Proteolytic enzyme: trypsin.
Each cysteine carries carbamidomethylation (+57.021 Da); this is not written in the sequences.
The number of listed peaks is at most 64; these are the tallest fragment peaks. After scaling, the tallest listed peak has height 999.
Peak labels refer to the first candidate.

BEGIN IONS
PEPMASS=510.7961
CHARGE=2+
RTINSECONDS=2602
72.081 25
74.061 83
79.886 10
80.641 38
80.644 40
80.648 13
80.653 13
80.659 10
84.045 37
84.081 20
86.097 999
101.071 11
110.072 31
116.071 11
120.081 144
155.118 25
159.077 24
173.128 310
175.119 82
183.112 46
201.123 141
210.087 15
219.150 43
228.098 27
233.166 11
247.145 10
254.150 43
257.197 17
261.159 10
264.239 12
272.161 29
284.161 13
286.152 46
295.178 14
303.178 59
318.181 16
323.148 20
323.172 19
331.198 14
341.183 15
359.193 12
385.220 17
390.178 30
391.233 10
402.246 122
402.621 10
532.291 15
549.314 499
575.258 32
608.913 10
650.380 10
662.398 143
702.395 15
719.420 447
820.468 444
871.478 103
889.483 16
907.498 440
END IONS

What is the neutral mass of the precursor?
By the relation M = (m/z − 1.00728) × 2, M is 1019.578 Da.

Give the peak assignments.
y1 +R = 175.119, y2 +Q = 303.178, y3 +V = 402.246, y4 +F = 549.314, y5 +L = 662.398, y6 +G = 719.420, y7 +T = 820.468, y8 +S = 907.498, b2 +IS = 201.123, b4 +TG = 359.193, y2-17 = 286.152, y3-17 = 385.220, y4-17 = 532.291, y6-17 = 702.395, y8-18 = 889.483, b2-18 = 183.112, b3-18 = 284.161, b4-18 = 341.183, a2 = 173.128, a4 = 331.198, internal TG = 159.077, internal FV-28 = 219.150, internal LF-28 = 233.166, internal FV = 247.145, internal TGL-18 = 254.150, internal LF = 261.159, internal TGL = 272.161, internal GLF = 318.181, Imm-V = 72.081, Imm-T = 74.061, Imm-Q-17 = 84.045, Imm-L/I = 86.097, Imm-Q = 101.071, Imm-F = 120.081

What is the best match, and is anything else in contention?
ISTGLFVQR (0.99)

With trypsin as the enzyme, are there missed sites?
Missed cleavages: none.

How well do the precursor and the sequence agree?
Against the calculated m/z of 510.7955, the error is +1.2 ppm.